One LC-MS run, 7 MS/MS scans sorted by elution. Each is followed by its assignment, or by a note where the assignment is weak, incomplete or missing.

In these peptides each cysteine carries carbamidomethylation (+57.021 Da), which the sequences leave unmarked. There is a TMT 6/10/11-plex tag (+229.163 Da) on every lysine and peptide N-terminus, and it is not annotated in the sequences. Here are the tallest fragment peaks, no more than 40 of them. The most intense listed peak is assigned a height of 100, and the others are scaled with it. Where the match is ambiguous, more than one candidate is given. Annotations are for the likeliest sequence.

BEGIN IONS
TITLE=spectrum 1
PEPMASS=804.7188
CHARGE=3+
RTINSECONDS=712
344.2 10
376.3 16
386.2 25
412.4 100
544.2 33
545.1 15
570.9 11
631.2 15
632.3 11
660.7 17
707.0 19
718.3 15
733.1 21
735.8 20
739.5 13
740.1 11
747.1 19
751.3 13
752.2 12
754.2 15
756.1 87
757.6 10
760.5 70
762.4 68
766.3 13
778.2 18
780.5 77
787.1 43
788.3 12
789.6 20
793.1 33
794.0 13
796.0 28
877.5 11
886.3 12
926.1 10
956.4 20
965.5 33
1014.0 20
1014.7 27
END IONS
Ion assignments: y1 376.3 | y3 544.2 | y4 631.2 | y5 718.3 | y16++ 965.5 | y17++ 1014.0 | b1 386.2 | b5++ 412.4 | y3 iso1 545.1
Peptide matches: {"RPPQDGSSAQNCS[Phospho]SSPAK": "35%", "RPPQDGSS[Phospho]AQNCSSSPAK": "15%", "RPPQDGSSAQNCSSS[Phospho]PAK": "15%", "RPPQDGSSAQNCSS[Phospho]SPAK": "15%"}
These differ only in where the modification sits.
Observed mass: 2411.135 Da

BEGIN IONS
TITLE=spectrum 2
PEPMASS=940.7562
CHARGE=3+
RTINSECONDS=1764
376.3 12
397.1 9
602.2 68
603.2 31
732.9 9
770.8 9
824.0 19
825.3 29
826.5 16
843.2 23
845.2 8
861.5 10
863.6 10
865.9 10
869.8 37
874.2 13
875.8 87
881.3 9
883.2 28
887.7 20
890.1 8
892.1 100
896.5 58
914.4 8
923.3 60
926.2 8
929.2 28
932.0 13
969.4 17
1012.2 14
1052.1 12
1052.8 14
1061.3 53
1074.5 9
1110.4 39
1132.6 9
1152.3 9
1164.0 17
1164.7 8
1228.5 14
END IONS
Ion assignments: y1 376.3 | y3 602.2 | y13++ 875.8 | b1 397.1 | b14++ 874.2 | b17++ 1052.8 | b18++ 1110.4 | y14-H3PO4++ 869.8 | b14-H3PO4++ 825.3 | b18-H3PO4++ or y17-H2O++ 1061.3 | y19++ or y20-H3PO4++ 1164.0 | y3 iso1 603.2
Peptide matches: {"S[Phospho]PTSTNSSVHTGS[Phospho]DVEQDPEK": "25%", "SPTS[Phospho]TNSSVHTGS[Phospho]DVEQDPEK": "10%", "S[Phospho]PTSTNSS[Phospho]VHTGSDVEQDPEK": "10%", "S[Phospho]PTSTNSSVHT[Phospho]GSDVEQDPEK": "10%"}
These differ only in where the modification sits.
Observed mass: 2819.247 Da

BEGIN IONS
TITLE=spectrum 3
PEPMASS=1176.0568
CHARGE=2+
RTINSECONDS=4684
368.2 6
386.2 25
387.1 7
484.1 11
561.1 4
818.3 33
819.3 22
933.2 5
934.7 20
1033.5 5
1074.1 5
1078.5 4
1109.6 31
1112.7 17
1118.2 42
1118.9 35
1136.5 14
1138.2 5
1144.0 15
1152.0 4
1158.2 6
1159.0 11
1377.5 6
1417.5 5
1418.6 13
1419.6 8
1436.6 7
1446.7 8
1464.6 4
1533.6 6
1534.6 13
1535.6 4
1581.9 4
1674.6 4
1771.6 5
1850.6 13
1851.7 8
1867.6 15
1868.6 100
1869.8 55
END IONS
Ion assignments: y5 561.1 | y8 818.3 | y19++ 934.7 | b2 484.1 | b12 1418.6 | b13 1533.6 | y15-NH3 1446.7 | b2-H3PO4 386.2 | b2-H3PO4 iso1 387.1 | y8 iso1 819.3 | b12 iso1 1419.6
Peptide matches: {"SS[Phospho]PPPLSGASEVDAGELGSER": "50%", "S[Phospho]SPPPLSGASEVDAGELGSER": "5%"}
These differ only in where the modification sits.
Observed mass: 2350.099 Da

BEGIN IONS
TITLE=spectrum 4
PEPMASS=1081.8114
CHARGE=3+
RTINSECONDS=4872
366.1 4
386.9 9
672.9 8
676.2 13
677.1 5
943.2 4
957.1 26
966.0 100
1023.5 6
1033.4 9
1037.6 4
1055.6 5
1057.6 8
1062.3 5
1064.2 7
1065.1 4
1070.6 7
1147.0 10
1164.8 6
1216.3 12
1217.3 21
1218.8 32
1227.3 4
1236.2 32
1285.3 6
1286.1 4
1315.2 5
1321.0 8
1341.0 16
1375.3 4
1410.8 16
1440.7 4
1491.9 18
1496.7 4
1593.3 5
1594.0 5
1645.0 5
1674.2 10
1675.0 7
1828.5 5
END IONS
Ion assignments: b4 676.2 | y19-H3PO4++ 1057.6 | y21-H2O++ 1218.8 | y26-H2O+++ 966.0 | b6-H2O++ 386.9 | b4 iso1 677.1
Peptide matches: {"TVMDGGLESDGPNMTENGLEDES[Phospho]RPQR": "25%", "TVMDGGLES[Phospho]DGPNMTENGLEDESRPQR": "25%", "TVMDGGLESDGPNMT[Phospho]ENGLEDESRPQR": "10%"}
These differ only in where the modification sits.
Observed mass: 3242.412 Da

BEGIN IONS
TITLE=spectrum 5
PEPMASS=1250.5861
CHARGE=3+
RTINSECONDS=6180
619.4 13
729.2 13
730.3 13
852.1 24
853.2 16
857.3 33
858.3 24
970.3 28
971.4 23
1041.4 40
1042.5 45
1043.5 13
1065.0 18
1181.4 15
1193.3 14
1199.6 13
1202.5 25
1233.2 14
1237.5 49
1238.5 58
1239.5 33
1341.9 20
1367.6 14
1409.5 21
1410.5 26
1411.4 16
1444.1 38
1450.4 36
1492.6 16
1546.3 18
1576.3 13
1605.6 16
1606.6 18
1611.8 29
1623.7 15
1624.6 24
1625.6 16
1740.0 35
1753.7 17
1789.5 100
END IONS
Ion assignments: y6 729.2 | y7 857.3 | y8 970.3 | y9 1041.4 | y11 1237.5 | y11++ 619.4 | y14 1624.6 | y15 1753.7 | b6 852.1 | b10 1181.4 | b12 1409.5 | b14 1623.7 | b13-H2O 1492.6 | b14-H2O 1605.6 | b24-H3PO4++ 1341.9 | y14-H2O or b14-NH3 1606.6 | b6 iso1 853.2 | y7 iso1 858.3
Peptide matches: {"GNNS[Phospho]AVGSNADLTIEEDEEEEPVALQQAQQVR": "60%", "GNNSAVGS[Phospho]NADLTIEEDEEEEPVALQQAQQVR": "25%"}
These differ only in where the modification sits.
Taxon: Mus musculus
Observed mass: 3748.736 Da

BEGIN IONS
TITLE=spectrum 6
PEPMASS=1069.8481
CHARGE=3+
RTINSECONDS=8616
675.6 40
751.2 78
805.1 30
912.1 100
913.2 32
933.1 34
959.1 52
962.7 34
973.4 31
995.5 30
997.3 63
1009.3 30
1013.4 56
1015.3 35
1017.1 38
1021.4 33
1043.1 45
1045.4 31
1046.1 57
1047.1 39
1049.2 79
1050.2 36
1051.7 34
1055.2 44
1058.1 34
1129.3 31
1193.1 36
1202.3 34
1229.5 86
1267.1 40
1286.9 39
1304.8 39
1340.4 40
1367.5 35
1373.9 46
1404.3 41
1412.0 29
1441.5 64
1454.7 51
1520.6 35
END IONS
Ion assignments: y7 805.1 | y8 933.1 | y9 1046.1 | y11 1340.4 | y16++ 912.1 | y17++ 962.7 | b5 751.2 | b7 1015.3 | b20++ 1202.3 | b7-H2O 997.3 | y9 iso1 1047.1
Peptide matches: {"APPQQPS[Phospho]PATTPSAVQFFLQEDEGAER": "75%", "APPQQPSPATT[Phospho]PSAVQFFLQEDEGAER": "10%"}
These differ only in where the modification sits.
Taxon: Mus musculus
Observed mass: 3206.522 Da

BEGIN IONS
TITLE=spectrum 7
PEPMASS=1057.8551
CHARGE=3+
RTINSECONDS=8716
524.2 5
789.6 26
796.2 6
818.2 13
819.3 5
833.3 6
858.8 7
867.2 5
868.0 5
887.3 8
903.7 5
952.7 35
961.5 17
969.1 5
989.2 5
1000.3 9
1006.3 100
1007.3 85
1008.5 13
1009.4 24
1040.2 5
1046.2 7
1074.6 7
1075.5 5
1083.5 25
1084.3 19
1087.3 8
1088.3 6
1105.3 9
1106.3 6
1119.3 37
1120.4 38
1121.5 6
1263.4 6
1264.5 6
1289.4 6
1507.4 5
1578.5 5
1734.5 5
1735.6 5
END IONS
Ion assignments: y7 796.2 | y9 1006.3 | y10 1119.3 | y14 1507.4 | b6 818.2 | b9 1105.3 | b11 1263.4 | b20++ 1083.5 | y9-NH3 989.2 | b4-H3PO4 524.2 | b7-H2O 887.3 | b9-H2O 1087.3 | b16-NH3 1734.5 | b16-H2O++ 867.2 | b18-H2O++ 961.5 | b20-H2O++ 1074.6 | b14++ or y15-NH3++ 789.6 | b6 iso1 819.3 | b9-H2O iso1 1088.3 | b9 iso1 1106.3 | b16-NH3 iso1 1735.6
Peptide matches: {"APGS[Phospho]PVSSLSADQASSSTLLPLNSGEFSR": "85%"}
Molecular formula: C129[13C]4H217N35[15N]O51P
Taxon: Mus musculus
Observed mass: 3170.543 Da

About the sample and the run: The specimen is from Mus musculus. Urea lysis, reduction/alkylation, Lys-C/trypsin digestion, TMT16plex (heart, kidney) or TMT11plex (liver) labelling with pooled reference channel, Fe-NTA phosphopeptide enrichment; nanoLC on Orbitrap Eclipse/Lumos, SPS-MS3, FAIMS. Sample details: strain: Collaborative Cross strains (mixed in multiplex); material: liver; treatment: fasted 6 hours; extract: Fe-NTA phosphopeptide enrichment; multiplexed samples: male and female mice of 58 Collaborative Cross strains plus pooled reference. Protein digestion was performed with trypsin. Peptide fragmentation: CID. Fragment masses are of low resolution, good to about 0.5 m/z.